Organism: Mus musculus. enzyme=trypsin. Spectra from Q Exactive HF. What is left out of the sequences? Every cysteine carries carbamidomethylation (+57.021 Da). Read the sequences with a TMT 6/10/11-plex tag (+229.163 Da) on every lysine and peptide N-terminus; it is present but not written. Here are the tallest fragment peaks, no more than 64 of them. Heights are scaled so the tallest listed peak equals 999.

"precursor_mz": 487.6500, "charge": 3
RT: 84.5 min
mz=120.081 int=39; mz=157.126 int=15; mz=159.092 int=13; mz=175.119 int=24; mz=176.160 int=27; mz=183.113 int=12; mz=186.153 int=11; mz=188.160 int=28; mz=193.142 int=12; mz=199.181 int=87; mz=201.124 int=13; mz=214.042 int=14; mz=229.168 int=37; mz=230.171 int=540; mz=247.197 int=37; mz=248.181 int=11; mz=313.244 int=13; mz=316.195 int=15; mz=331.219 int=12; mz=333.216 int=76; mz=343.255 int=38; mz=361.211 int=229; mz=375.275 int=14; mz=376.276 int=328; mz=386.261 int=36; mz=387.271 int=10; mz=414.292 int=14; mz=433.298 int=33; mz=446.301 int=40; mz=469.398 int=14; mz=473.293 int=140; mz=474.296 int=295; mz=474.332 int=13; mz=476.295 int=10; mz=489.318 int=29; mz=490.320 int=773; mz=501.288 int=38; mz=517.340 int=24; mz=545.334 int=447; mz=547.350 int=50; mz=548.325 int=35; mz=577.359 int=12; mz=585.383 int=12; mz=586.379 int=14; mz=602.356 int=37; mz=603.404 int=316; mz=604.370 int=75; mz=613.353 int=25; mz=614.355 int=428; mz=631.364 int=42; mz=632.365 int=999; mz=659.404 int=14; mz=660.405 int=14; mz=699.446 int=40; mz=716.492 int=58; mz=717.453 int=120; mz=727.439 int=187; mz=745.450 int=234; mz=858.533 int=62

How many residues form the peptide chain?
Peptide length = 9 residues.

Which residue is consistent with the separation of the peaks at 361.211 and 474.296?
The gap equals 113.085 and corresponds to leucine or isoleucine (L/I), which has a residue mass of 113.084.

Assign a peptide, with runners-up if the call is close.
MLASILINK - very high, 99%

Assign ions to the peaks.
632.365 -> b4 | 490.320 -> y2 | 230.171 -> cleaved tag | 545.334 -> b3 | 614.355 -> b4-H2O | 376.276 -> y1 | 603.404 -> y3 | 474.296 -> b2 | 745.450 -> b5 | 361.211 -> b1 | 727.439 -> b5-H2O | 473.293 -> y2-NH3 | 717.453 -> a5 | 333.216 -> a1 | 604.370 -> a4 | 858.533 -> b6 | 716.492 -> y4 | 446.301 -> a2 | 517.340 -> a3 | 586.379 -> y3-NH3 | 201.124 -> internal-SI | 183.113 -> internal-SI-H2O

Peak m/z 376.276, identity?
The identity of the m/z 376.276 peak is y1: the last residue (K), charge 1+.

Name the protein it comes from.
Protein unc-45 homolog B (Unc45b, Q8CGY6), residues 353 to 361.

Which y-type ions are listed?
y1, y2, y3 and y4.

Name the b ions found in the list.
b1, b2, b3, b4, b5 and b6.